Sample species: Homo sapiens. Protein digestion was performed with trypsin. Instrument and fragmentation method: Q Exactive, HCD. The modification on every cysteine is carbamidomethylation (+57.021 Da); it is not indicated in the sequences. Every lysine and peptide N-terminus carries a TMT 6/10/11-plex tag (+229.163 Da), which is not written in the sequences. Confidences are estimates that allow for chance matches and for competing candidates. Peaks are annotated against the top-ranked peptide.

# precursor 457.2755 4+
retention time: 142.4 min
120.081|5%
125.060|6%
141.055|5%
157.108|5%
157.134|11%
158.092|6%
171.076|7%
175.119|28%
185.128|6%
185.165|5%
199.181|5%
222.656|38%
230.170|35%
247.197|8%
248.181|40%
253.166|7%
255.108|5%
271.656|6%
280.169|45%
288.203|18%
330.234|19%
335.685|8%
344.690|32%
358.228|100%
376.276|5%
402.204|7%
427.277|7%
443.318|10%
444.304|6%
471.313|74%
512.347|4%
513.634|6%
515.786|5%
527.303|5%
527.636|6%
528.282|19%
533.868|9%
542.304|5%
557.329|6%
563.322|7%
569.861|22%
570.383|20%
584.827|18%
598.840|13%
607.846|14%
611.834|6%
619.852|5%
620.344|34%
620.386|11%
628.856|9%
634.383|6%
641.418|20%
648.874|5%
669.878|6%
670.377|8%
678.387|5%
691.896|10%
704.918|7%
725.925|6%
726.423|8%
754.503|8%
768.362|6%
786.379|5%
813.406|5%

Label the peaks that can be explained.
175.119	y1+
288.203	y2+
444.304	y3+
222.656	y3++
280.169	y4++
344.690	y5++
402.204	y6++
628.856	y10++
678.387	y11++
358.228	b1+
471.313	b2+
570.383	b3+
641.418	b4+
754.503	b5+
512.347	b7++
569.861	b8++
634.383	b9++
691.896	b10++
513.634	b11+++
157.108	y1-H2O+
158.092	y1-NH3+
427.277	y3-NH3+
542.304	y4-NH3+
271.656	y4-NH3++
335.685	y5-H2O++
786.379	y6-NH3+
528.282	y8-NH3++
584.827	y9-NH3++
619.852	y10-H2O++
620.344	y10-NH3++
669.878	y11-NH3++
725.925	y12-H2O++
726.423	y12-NH3++
330.234	a1+
443.318	a2+
157.134	AL-CO internal
185.128	AL internal
230.170	tag ion
670.377	y11-NH3++ 13C

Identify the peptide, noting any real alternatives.
QLVALLRDEDRLR (confidence 99%)